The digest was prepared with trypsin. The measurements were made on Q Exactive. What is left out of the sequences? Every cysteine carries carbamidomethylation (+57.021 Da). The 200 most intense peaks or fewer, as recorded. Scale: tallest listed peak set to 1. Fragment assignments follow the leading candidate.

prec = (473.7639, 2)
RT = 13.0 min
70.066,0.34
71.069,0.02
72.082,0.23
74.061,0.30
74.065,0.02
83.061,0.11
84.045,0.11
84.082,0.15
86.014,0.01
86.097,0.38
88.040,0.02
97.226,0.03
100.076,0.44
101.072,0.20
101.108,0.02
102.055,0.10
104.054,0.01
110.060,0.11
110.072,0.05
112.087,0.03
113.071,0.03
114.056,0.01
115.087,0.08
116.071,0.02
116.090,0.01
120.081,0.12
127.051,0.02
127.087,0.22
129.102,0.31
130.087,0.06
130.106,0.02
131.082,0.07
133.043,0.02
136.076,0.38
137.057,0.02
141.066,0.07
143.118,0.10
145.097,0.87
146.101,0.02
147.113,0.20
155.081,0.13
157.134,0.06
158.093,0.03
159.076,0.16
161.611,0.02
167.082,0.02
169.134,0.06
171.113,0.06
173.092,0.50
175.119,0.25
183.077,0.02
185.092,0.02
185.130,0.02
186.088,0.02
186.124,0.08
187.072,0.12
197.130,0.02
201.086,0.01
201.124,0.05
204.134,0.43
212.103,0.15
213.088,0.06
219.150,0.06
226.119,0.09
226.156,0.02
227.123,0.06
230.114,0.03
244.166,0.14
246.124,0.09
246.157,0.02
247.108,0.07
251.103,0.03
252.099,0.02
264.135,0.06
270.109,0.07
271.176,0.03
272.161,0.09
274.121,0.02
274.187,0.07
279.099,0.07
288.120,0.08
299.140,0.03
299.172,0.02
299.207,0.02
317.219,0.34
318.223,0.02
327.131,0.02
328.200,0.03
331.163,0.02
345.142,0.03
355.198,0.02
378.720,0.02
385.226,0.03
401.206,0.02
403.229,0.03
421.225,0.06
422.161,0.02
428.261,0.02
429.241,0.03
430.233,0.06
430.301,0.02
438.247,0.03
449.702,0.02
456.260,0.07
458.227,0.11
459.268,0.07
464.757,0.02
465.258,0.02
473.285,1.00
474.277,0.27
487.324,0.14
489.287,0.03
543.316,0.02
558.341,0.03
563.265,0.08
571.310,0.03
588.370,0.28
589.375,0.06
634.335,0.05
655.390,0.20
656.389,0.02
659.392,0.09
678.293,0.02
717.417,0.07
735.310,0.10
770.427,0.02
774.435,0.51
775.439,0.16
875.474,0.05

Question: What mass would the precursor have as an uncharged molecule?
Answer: From (m/z − 1.00728) × 2 we get 945.513 Da.

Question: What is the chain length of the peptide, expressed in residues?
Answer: 10 amino acid residues.

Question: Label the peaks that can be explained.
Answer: 74.061 immonium T, 84.045 immonium E-H2O, 84.082 immonium K-NH3, 86.097 immonium L/I, 101.108 immonium K, 102.055 immonium E, 129.102 y1-H2O+, 130.087 y1-NH3+, 130.106 y1-H2O+ iso1, 145.097 a2+, 146.101 a2+ iso1, 147.113 y1+, 155.081 b2-H2O+, 173.092 b2+, 186.124 y2-H2O+, 204.134 y2+, 212.103 b3-H2O+, 230.114 b3+, 244.166 y5++, 270.109 int(TGE-H2O), 272.161 int(TGI), 288.120 int(TGE), 299.207 y3-H2O+, 317.219 y3+, 318.223 y3+ iso1, 345.142 int(GETG), 378.720 y8-H2O++, 401.206 int(ETGI), 429.241 y9-H2O++, 430.301 y4+, 438.247 y9++, 464.757 prec-H2O++, 465.258 prec-H2O++ iso1, 487.324 y5+, 588.370 y6+, 589.375 y6+ iso1, 717.417 y7+, 774.435 y8+, 775.439 y8+ iso1, 875.474 y9+

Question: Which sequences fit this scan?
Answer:
1) ATGETGIIGK	0.99

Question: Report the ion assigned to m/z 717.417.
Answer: m/z 717.417 is identified as y7+, representing the last 7 residues (ETGIIGK), charge 1+.